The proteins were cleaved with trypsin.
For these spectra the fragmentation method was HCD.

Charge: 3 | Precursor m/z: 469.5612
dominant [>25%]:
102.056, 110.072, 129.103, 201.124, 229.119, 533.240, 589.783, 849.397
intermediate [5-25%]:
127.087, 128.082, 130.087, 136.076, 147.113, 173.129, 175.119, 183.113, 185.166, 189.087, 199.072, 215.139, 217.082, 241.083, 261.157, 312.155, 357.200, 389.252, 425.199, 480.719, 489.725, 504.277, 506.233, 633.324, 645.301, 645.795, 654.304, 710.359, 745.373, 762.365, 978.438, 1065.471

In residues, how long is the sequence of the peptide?
Length: 13 residues.

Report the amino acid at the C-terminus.
It is lysine (K).

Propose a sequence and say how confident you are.
VELSESEEDKGGK 0.99

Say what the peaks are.
201.124 = a(2); 229.119 = b(2); 849.397 = y(8); 129.103 = y(1)-H2O; 533.240 = y(10)²⁺; 102.056 = immonium E; 589.783 = y(11)²⁺; 217.082 = SE internal; 1065.471 = y(10); 480.719 = y(9)-H2O²⁺; 389.252 = y(4); 147.113 = y(1); 189.087 = SE-CO internal; 978.438 = y(9); 261.157 = y(3); 425.199 = y(8)²⁺; 645.795 = y(12)-NH3²⁺; 633.324 = y(6); 130.087 = y(1)-NH3; 199.072 = SE-H2O internal; 762.365 = y(7); 654.304 = y(12)²⁺; 504.277 = y(5); 489.725 = y(9)²⁺

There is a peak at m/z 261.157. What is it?
The peak at m/z 261.157 belongs to y(3), i.e. the last 3 residues (GGK), charge 1+.

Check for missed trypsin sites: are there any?
1: after K10.

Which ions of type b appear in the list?
b2.